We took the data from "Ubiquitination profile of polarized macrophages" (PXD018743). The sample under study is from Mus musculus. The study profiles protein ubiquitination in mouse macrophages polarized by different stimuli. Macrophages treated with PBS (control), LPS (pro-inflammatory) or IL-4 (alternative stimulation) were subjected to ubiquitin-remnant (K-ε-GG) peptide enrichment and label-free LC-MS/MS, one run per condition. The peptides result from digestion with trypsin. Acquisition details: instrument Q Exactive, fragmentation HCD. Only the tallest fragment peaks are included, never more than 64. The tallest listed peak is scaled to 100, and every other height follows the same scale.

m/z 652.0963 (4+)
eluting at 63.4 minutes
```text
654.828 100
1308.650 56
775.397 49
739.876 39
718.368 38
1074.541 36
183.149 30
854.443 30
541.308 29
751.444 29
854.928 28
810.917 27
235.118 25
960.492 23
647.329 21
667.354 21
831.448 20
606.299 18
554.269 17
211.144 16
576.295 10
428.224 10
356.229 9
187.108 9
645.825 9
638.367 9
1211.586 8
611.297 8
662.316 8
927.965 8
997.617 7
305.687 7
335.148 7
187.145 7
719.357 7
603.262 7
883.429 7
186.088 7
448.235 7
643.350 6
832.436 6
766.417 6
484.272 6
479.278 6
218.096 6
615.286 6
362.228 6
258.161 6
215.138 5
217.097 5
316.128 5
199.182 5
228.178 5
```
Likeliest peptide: GQK[GG]IPIFSAAGLPHNEIAAQIC[Carbamidomethyl]R
Certainty: 0.99
Modifications: a diglycine remnant of ubiquitin on K3 and carbamidomethylation on C22
Precursor error: -1.3 ppm
Matched intensity: 78%
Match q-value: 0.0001
Measured neutral mass: 2604.356 Da
Order not fixed by the main ion series: G1-Q2, G11-L12, C22-R23
Matched peaks: 654.828 is y11(2+), 1308.650 is y11, 775.397 is y14(2+), 739.876 is y13(2+), 718.368 is y6, 1074.541 is y9, 183.149 is int. IP-CO, 854.443 is y16(2+), 541.308 is b4, 751.444 is b6, 810.917 is y15(2+), 235.118 is int. PH, 960.492 is y8, 647.329 is y5, 831.448 is y7, 606.299 is y10(2+), 211.144 is int. IP, 576.295 is y4, 428.224 is b3, 356.229 is int. K[GG]I, 645.825 is y11-H2O(2+), 638.367 is b5, 1211.586 is y10, 927.965 is y17(2+), 335.148 is y2, 186.088 is b2, 448.235 is y3, 766.417 is b14(2+), 484.272 is b8-H2O(2+)